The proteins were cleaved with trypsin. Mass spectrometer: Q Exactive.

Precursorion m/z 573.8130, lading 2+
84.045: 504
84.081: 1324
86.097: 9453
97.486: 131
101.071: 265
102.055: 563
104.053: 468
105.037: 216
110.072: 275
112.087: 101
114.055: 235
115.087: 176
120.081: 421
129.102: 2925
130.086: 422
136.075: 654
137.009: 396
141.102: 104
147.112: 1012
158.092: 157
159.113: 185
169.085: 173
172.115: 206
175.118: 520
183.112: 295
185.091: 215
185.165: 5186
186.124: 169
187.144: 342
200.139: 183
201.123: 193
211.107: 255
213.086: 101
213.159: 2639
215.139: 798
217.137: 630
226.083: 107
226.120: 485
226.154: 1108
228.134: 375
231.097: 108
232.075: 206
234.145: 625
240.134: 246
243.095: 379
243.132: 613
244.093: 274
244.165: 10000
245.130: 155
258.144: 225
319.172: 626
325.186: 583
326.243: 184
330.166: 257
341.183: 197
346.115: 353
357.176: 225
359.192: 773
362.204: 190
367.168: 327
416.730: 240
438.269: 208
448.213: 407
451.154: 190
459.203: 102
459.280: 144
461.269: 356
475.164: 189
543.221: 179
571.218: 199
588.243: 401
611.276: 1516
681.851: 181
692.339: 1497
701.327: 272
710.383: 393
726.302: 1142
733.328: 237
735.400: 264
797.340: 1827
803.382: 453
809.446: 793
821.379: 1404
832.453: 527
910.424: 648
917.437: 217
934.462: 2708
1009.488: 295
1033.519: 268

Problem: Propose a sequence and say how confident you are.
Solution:
1) LVLECQNISK [firm, 99%]

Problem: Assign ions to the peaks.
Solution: immonium E-H2O (84.045), immonium K-NH3 (84.081), immonium L/I (86.097), immonium Q (101.071), immonium E (102.055), y_1-H2O (129.102), y_1-NH3 (130.086), y_1 (147.112), a_2 (185.165), b_2 (213.159), y_2 (234.145), b_3 (326.243), CQN internal (346.115), CQNI internal (459.203), y_4 (461.269), y_6 (692.339), y_7 (821.379), y_8-NH3 (917.437), y_8 (934.462)

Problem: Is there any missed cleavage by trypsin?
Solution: Count: 0.

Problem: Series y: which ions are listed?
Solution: y1, y2, y4, y6, y7 and y8.

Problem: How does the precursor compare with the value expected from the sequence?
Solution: Taking 573.8130 as the calculated m/z, the error equals 0.0 ppm.